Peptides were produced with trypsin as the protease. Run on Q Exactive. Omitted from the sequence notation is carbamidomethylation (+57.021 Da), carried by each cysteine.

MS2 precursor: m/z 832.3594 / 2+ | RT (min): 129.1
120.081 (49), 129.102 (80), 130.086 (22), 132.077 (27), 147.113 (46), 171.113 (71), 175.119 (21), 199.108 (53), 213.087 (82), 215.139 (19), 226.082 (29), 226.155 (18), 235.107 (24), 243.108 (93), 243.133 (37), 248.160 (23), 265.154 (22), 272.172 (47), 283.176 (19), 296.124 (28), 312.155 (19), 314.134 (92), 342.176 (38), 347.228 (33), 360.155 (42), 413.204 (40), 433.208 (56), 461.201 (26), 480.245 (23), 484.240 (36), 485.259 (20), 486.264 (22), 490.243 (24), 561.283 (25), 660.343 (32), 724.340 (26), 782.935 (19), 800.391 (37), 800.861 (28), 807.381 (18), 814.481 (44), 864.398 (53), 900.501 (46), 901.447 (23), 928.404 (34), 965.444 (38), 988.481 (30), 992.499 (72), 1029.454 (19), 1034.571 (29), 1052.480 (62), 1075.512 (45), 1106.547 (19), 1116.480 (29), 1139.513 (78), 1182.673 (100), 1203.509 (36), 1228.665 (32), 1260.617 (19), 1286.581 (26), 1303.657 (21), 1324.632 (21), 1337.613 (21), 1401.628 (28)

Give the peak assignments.
175.119 y1; 272.172 y2; 490.243 y4; 561.283 y5; 724.340 y6; 928.404 y8; 1029.454 y9; 1116.480 y10; 1203.509 y11; 199.108 b2; 314.134 b3; 461.201 b4; 660.343 y6-CH4SO; 807.381 y7-CH4SO; 864.398 y8-CH4SO; 965.444 y9-CH4SO; 1052.480 y10-CH4SO; 1139.513 y11-CH4SO; 1286.581 y12-CH4SO; 296.124 b3-H2O; 171.113 a2; 433.208 a4; 360.155 internal PDF; 120.081 Imm-F

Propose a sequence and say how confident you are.
TPDFSSTGM[Oxidation]YAAM[Oxidation]PR
Conf.: 99%